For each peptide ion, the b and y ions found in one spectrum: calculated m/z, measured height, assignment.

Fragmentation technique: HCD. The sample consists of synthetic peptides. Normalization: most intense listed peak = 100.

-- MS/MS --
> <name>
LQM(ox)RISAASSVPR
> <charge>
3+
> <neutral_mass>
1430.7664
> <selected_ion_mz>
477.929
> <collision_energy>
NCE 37
m/z | rel_int | assignment
:-: | :-: | :-:
545.304 | 100.00 | y5
458.272 | 50.78 | y4
272.172 | 48.93 | y2
616.341 | 47.27 | y6
774.410 | 31.03 | y8
175.119 | 25.07 | y1
687.378 | 23.62 | y7
595.819 | 23.02 | y11++
371.240 | 16.88 | y3
242.150 | 15.19 | b2
887.477 | 13.18 | b8
887.495 | 13.18 | y9
659.848 | 11.77 | y12++
522.301 | 11.05 | y10++
373.205 | 9.48 | b6++
816.440 | 7.43 | b7
273.147 | 7.19 | b4++
745.403 | 5.13 | b6
658.370 | 3.23 | b5
408.723 | 2.07 | b7++
329.689 | 1.98 | b5++
974.509 | 1.52 | b9
387.709 | 1.27 | y8++
186.124 | 1.25 | y3++

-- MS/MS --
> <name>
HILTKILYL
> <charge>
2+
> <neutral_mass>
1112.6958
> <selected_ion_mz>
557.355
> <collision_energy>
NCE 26
m/z | rel_int | assignment
:-: | :-: | :-:
251.150 | 100.00 | b2
863.560 | 86.18 | y7
491.808 | 84.03 | b8++
295.165 | 59.47 | y2
819.545 | 45.00 | b7
706.461 | 27.91 | b6
976.644 | 20.79 | y8
410.276 | 18.38 | b7++
364.234 | 14.48 | b3
750.476 | 13.33 | y6
593.377 | 12.62 | b5
353.734 | 8.29 | b6++
132.102 | 7.63 | y1
408.249 | 7.60 | y3
465.282 | 6.95 | b4
649.428 | 5.41 | y5
982.608 | 4.74 | b8

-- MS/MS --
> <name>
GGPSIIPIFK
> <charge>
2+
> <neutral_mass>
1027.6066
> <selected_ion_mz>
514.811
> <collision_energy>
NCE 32
m/z | rel_int | assignment
:-: | :-: | :-:
457.789 | 100.00 | y8++
504.318 | 70.12 | y4
617.402 | 48.51 | y5
817.518 | 38.65 | y7
730.486 | 25.10 | y6
294.181 | 23.50 | y2
147.113 | 11.96 | y1
299.135 | 8.01 | b4
412.219 | 6.59 | b5
914.571 | 6.06 | y8
212.103 | 5.41 | b3
486.300 | 5.31 | y9++
407.265 | 2.72 | y3
115.050 | 2.68 | b2
525.303 | 2.00 | b6
882.508 | 0.99 | b9

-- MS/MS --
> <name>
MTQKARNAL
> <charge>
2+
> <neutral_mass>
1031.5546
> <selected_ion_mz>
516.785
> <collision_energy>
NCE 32
m/z | rel_int | assignment
:-: | :-: | :-:
672.415 | 100.00 | y6
544.320 | 86.23 | y5
800.474 | 83.45 | y7
451.264 | 58.69 | y8++
901.521 | 41.85 | y8
233.095 | 22.35 | b2
473.283 | 15.10 | y4
400.741 | 14.58 | y7++
415.719 | 12.27 | b7++
716.387 | 5.00 | b6
132.102 | 4.96 | y1
336.711 | 4.58 | y6++
830.430 | 3.03 | b7
203.139 | 2.99 | y2
560.286 | 2.71 | b5
358.697 | 1.76 | b6++

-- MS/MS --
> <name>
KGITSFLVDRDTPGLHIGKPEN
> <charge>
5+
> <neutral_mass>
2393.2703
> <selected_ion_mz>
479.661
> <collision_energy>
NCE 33
m/z | rel_int | assignment
:-: | :-: | :-:
549.953 | 100.00 | y15+++
587.648 | 77.73 | y16+++
544.273 | 54.54 | y5
359.156 | 50.78 | y3
487.287 | 47.17 | b5
397.711 | 45.24 | y7++
133.061 | 44.46 | y1
634.356 | 42.80 | b6
657.357 | 26.76 | y6
516.930 | 21.78 | y14+++
299.208 | 19.80 | b3
531.291 | 18.49 | y10++
636.671 | 16.20 | y17+++
636.683 | 16.20 | b18+++
581.814 | 12.26 | y11++
186.124 | 11.04 | b2
400.255 | 10.53 | b4
699.364 | 10.41 | y19+++
794.416 | 9.50 | y7
478.588 | 7.78 | y13+++
717.378 | 4.75 | y13++
747.440 | 4.55 | b7
482.764 | 4.26 | y9++
496.600 | 3.51 | b14+++
354.529 | 3.46 | y10+++

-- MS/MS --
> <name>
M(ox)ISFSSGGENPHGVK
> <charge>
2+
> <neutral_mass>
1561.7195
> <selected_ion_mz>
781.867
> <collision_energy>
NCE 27
m/z | rel_int | assignment
:-: | :-: | :-:
1302.607 | 100.00 | y13
1068.507 | 86.43 | y11
261.127 | 67.68 | b2
981.475 | 60.89 | y10
1215.575 | 50.44 | y12
894.443 | 48.05 | y9
348.159 | 43.70 | b3
651.807 | 39.84 | y13++
537.314 | 32.25 | y5
303.203 | 20.09 | y3
651.357 | 12.48 | y6
837.421 | 12.13 | y8
582.259 | 9.22 | b5
147.113 | 9.08 | y1
1026.420 | 9.03 | b10
440.262 | 8.53 | y4
1260.531 | 8.25 | b12
534.757 | 8.02 | y11++
608.291 | 7.09 | y12++
780.400 | 5.55 | y7
495.227 | 5.00 | b4
1415.691 | 3.66 | y14
912.377 | 3.38 | b9
246.181 | 3.11 | y2

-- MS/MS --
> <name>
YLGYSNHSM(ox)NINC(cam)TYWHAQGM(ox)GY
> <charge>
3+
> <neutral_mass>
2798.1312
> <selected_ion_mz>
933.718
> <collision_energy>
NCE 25
m/z | rel_int | assignment
:-: | :-: | :-:
1261.999 | 100.00 | y21++
1178.997 | 58.79 | b19++
277.155 | 48.90 | b2
965.393 | 37.79 | y8
239.103 | 36.18 | y2
705.809 | 34.13 | b12++
648.788 | 28.98 | b11++
1229.504 | 28.17 | y10
1128.457 | 28.15 | y9
592.245 | 28.12 | b10++
443.159 | 22.30 | y4
779.314 | 22.28 | y7
1207.507 | 20.58 | b20++
334.176 | 18.40 | b3
1281.025 | 17.18 | b21++
1296.568 | 16.96 | b11
1114.968 | 15.86 | b18++
1503.578 | 15.71 | y12
1389.535 | 14.89 | y11
182.081 | 14.67 | y1
922.405 | 14.54 | b8
785.824 | 14.43 | b13++
836.348 | 14.05 | b14++
1079.449 | 13.50 | b17++
386.138 | 12.39 | y3
1318.541 | 7.04 | y22++
642.255 | 7.00 | y6
1151.957 | 6.92 | y19++
1309.536 | 6.92 | b22++
835.373 | 5.34 | b7
695.271 | 4.99 | y11++
752.293 | 4.74 | y12++
1069.441 | 4.57 | b9
571.218 | 3.95 | y5

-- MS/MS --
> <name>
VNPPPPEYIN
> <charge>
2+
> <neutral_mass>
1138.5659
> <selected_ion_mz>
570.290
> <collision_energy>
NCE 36
m/z | rel_int | assignment
:-: | :-: | :-:
133.061 | 100.00 | y1
214.119 | 35.74 | b2
894.436 | 33.40 | b8
732.356 | 26.61 | y6
731.372 | 25.39 | b7
246.145 | 23.68 | y2
408.224 | 21.12 | b4
926.462 | 15.33 | y8
829.409 | 13.28 | y7
505.277 | 10.88 | b5
635.304 | 5.98 | y5
311.171 | 5.98 | b3

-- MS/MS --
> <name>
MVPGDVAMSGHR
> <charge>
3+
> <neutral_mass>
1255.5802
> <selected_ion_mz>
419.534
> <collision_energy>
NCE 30
m/z | rel_int | assignment
:-: | :-: | :-:
658.309 | 100.00 | y6
456.231 | 88.77 | y4
587.272 | 69.68 | y5
929.426 | 62.06 | y9
513.743 | 61.23 | y10++
757.377 | 30.30 | y7
231.116 | 27.61 | b2
175.119 | 27.51 | y1
872.404 | 25.46 | y8
228.619 | 10.92 | y4++
465.217 | 10.82 | y9++
329.658 | 6.27 | y6++
312.178 | 6.05 | y2
294.140 | 4.69 | y5++
379.192 | 4.37 | y7++
436.706 | 3.53 | y8++
156.593 | 1.88 | y2++
185.103 | 1.29 | y3++
670.323 | 1.20 | b7
563.277 | 0.73 | y11++

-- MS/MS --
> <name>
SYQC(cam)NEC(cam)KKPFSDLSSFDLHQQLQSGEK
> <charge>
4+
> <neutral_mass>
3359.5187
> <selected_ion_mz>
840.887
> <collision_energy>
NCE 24
m/z | rel_int | assignment
:-: | :-: | :-:
584.309 | 100.00 | y10++
1097.464 | 37.57 | b18++
917.469 | 24.29 | y8
1082.021 | 21.69 | y19++
527.767 | 21.24 | y9++
789.410 | 19.70 | y7
721.683 | 18.73 | y19+++
802.389 | 18.31 | y14++
994.796 | 17.30 | y25+++
815.360 | 16.89 | b20+++
599.753 | 16.36 | b9++
251.103 | 15.31 | b2
822.843 | 14.89 | b13++
420.209 | 11.53 | y4
858.931 | 10.96 | y15++
858.046 | 10.87 | b21+++
860.423 | 9.89 | y22+++
379.161 | 8.80 | b3
661.352 | 8.62 | y6
1198.498 | 8.58 | b9
1037.482 | 8.28 | y26+++
959.961 | 7.24 | y17++
758.873 | 6.92 | y13++
916.445 | 6.69 | y16++
764.382 | 6.65 | y20+++
1054.528 | 6.65 | y9
941.452 | 6.54 | y24+++
147.113 | 6.20 | y1
548.267 | 5.99 | y5
938.427 | 5.91 | b23+++
721.813 | 5.03 | b11++
903.438 | 4.73 | y23+++
879.385 | 3.61 | b14++
807.080 | 3.39 | y21+++
715.357 | 3.26 | y12++
782.277 | 3.19 | b6
641.823 | 3.00 | y11++
333.177 | 2.47 | y3